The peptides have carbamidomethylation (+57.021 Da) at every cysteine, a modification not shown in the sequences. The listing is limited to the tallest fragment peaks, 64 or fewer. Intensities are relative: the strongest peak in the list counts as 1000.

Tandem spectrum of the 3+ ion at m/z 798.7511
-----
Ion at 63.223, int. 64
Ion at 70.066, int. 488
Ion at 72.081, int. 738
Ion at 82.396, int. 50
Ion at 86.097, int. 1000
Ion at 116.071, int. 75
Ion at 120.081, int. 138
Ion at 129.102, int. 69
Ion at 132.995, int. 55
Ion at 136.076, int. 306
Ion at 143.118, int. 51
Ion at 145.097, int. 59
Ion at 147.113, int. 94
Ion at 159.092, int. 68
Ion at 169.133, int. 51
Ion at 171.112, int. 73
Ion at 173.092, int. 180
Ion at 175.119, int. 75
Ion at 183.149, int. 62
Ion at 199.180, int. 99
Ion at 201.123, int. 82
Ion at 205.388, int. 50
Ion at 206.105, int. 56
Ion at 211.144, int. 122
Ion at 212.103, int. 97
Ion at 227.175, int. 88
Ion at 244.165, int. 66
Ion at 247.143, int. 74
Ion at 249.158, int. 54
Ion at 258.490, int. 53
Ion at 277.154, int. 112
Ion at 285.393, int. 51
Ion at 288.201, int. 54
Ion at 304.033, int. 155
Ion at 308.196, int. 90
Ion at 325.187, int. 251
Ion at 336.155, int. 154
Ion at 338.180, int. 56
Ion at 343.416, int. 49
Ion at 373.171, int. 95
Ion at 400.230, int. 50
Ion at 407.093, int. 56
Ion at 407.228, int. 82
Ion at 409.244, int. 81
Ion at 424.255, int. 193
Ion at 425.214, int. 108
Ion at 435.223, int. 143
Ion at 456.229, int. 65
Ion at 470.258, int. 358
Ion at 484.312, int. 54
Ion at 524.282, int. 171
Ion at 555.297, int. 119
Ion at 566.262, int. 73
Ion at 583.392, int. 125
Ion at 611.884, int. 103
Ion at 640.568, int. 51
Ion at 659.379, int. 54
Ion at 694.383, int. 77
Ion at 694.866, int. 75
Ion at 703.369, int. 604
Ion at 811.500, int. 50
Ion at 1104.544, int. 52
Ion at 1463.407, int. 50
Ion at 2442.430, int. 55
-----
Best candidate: TAYVMPNLVPPLTSTDAVVSYR
Certainty: 90%
Mods: none
Molecular formula: C108H172N26O33S
Precursor error: +0.6 ppm
Matched intensity: 64%
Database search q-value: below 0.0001
From protein: dihydroorotase (CNAG_00734, J9VJS8)
Position in protein: 37-58
Protein's organism: Cryptococcus neoformans
Order not shown by the fragments: T1-A2, P6-V9, P10-D16, A17-V18
Matched peaks:
-----
Ion at 63.223, int. 64 "n/a"
Ion at 70.066, int. 488 "Imm-P"
Ion at 72.081, int. 738 "Imm-V"
Ion at 82.396, int. 50 "n/a"
Ion at 86.097, int. 1000 "Imm-L/I"
Ion at 116.071, int. 75 "n/a"
Ion at 120.081, int. 138 "n/a"
Ion at 129.102, int. 69 "n/a"
Ion at 132.995, int. 55 "n/a"
Ion at 136.076, int. 306 "Imm-Y"
Ion at 143.118, int. 51 "int(AV-CO)"
Ion at 145.097, int. 59 "a(2)"
Ion at 147.113, int. 94 "n/a"
Ion at 159.092, int. 68 "n/a"
Ion at 169.133, int. 51 "n/a"
Ion at 171.112, int. 73 "int(AV)"
Ion at 173.092, int. 180 "b(2)"
Ion at 175.119, int. 75 "y(1)"
Ion at 183.149, int. 62 "int(PL-CO)"
Ion at 199.180, int. 99 "n/a"
Ion at 201.123, int. 82 "n/a"
Ion at 205.388, int. 50 "n/a"
Ion at 206.105, int. 56 "n/a"
Ion at 211.144, int. 122 "int(PL)"
Ion at 212.103, int. 97 "int(PN)"
Ion at 227.175, int. 88 "n/a"
Ion at 244.165, int. 66 "n/a"
Ion at 247.143, int. 74 "n/a"
Ion at 249.158, int. 54 "n/a"
Ion at 258.490, int. 53 "n/a"
Ion at 277.154, int. 112 "n/a"
Ion at 285.393, int. 51 "n/a"
Ion at 288.201, int. 54 "n/a"
Ion at 304.033, int. 155 "n/a"
Ion at 308.196, int. 90 "int(PPL)"
Ion at 325.187, int. 251 "int(PNL)"
Ion at 336.155, int. 154 "b(3)"
Ion at 338.180, int. 56 "y(2)"
Ion at 343.416, int. 49 "n/a"
Ion at 373.171, int. 95 "n/a"
Ion at 400.230, int. 50 "n/a"
Ion at 407.093, int. 56 "n/a"
Ion at 407.228, int. 82 "a(4)"
Ion at 409.244, int. 81 "int(PPLT)"
Ion at 424.255, int. 193 "int(PNLV)"
Ion at 425.214, int. 108 "y(3)"
Ion at 435.223, int. 143 "b(4)"
Ion at 456.229, int. 65 "int(MPNL)"
Ion at 470.258, int. 358 "n/a"
Ion at 484.312, int. 54 "n/a"
Ion at 524.282, int. 171 "y(4)"
Ion at 555.297, int. 119 "n/a"
Ion at 566.262, int. 73 "b(5)"
Ion at 583.392, int. 125 "n/a"
Ion at 611.884, int. 103 "n/a"
Ion at 640.568, int. 51 "n/a"
Ion at 659.379, int. 54 "n/a"
Ion at 694.383, int. 77 "y(6)"
Ion at 694.866, int. 75 "n/a"
Ion at 703.369, int. 604 "y(13) 2+"
Ion at 811.500, int. 50 "n/a"
Ion at 1104.544, int. 52 "n/a"
Ion at 1463.407, int. 50 "n/a"
Ion at 2442.430, int. 55 "n/a"
-----

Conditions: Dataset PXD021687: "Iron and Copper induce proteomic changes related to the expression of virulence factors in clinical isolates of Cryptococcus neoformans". Taxon: Cryptococcus neoformans VNI. Recorded for this sample: strain: clinical isolate 2807 (VNI); material: cytoplasmic protein extract of yeast cells; medium: minimal medium. Proteolytic enzyme: trypsin. Analysis was carried out on Q Exactive HF.